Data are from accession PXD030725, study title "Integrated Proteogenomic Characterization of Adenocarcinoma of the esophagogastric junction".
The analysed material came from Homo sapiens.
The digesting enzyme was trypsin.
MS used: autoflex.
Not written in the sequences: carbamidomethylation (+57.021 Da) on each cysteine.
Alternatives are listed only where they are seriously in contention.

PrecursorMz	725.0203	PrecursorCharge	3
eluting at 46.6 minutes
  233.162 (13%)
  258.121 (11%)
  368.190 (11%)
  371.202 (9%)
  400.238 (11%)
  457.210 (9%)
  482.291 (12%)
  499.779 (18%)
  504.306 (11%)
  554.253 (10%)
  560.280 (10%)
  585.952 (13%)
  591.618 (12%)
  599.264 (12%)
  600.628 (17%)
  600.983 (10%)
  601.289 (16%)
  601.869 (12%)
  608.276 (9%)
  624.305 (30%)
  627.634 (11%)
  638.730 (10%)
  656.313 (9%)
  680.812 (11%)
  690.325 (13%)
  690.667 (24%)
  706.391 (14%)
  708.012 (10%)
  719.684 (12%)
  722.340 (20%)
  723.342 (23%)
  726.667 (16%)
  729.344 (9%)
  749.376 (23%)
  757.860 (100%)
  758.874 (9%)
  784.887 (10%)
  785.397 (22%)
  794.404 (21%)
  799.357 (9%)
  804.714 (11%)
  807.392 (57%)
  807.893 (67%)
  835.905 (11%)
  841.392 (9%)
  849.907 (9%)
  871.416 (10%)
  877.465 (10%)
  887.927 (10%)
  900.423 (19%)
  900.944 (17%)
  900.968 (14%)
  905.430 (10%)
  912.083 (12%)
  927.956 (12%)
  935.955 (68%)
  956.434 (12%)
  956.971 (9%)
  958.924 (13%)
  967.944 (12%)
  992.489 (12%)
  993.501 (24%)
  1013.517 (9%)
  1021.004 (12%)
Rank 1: LLHSPHQNVCEQAVWALGN (prob. 90%)
Theoretical neutral mass: 2172.0535 Da | Backbone bonds with an ion: 7 of 18 | From protein: Importin subunit alpha-3 (KPNA4, O00629) | Position in protein: 165-183 | Measured neutral mass: 2172.039 Da | Termini: one end was not made by the enzyme
Interpreted peaks: 560.280 = y5 | 722.340 = b12^2+ | 757.860 = b13^2+ | 807.392 = b14^2+ | 900.423 = b15^2+ | 935.955 = b16^2+ | 992.489 = b17^2+ | 1021.004 = b18^2+ | 807.893 = b14^2+ isotope